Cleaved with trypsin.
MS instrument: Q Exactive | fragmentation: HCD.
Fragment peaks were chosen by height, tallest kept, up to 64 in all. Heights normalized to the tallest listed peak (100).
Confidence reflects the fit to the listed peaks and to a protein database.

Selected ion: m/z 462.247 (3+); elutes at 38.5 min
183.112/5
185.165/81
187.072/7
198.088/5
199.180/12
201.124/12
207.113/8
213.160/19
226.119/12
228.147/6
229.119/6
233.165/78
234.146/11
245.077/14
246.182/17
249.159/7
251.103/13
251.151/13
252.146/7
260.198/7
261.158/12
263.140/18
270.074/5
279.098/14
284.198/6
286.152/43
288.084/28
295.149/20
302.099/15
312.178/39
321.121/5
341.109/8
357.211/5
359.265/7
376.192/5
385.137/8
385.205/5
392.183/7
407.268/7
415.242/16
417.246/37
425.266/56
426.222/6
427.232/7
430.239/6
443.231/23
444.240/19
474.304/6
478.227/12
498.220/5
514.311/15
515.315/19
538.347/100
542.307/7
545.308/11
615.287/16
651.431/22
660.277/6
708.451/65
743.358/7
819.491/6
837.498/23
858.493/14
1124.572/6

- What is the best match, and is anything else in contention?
  FIDGDEGILLHR - 0.99

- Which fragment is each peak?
  * 233.165 = a(2)
* 261.158 = b(2)
* 284.198 = internal GIL
* 288.084 = internal DGD
* 295.149 = y(2)-NH3
* 302.099 = internal GDE
* 312.178 = y(2)
* 376.192 = b(3)
* 425.266 = y(3)
* 538.347 = y(4)
* 651.431 = y(5)
* 708.451 = y(6)
* 819.491 = y(7)-H2O
* 837.498 = y(7)
* 1124.572 = y(10)

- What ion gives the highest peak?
  That peak, m/z 538.347, is y(4): the last 4 residues (LLHR), charge 1+.

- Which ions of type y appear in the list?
  y2, y3, y4, y5, y6, y7 and y10.

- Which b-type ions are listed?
  b2 and b3.

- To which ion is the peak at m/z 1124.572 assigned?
  The signal at m/z 1124.572 corresponds to y(10), namely the last 10 residues (DGDEGILLHR), charge 1+.